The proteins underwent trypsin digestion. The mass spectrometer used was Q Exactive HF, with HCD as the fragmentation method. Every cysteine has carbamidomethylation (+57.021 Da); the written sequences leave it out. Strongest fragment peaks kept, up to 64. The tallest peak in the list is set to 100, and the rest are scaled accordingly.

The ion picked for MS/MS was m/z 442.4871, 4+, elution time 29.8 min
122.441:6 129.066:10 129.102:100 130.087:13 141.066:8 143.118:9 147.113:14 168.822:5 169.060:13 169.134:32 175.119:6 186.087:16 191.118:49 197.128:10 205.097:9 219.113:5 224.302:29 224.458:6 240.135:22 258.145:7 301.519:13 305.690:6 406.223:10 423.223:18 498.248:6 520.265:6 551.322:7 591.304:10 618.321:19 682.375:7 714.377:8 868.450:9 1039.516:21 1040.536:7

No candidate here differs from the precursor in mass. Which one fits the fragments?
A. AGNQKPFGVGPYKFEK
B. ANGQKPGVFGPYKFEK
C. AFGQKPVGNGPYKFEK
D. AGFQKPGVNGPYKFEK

AFGQKPVGNGPYKFEK (C).

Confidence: 99%
Marked peaks: 147.113 -> y1 +K, 423.223 -> y3 +FE, 551.322 -> y4 +K, 714.377 -> y5 +Y, 406.223 -> y6²⁺ +P, 868.450 -> y7 +G, 1039.516 -> y9 +GN, 520.265 -> y9²⁺, 618.321 -> y11²⁺ +PV, 682.375 -> y12²⁺ +K, 219.113 -> b2 +AF, 129.102 -> y1-H2O, 130.087 -> y1-NH3, 258.145 -> y2-H2O, 191.118 -> a2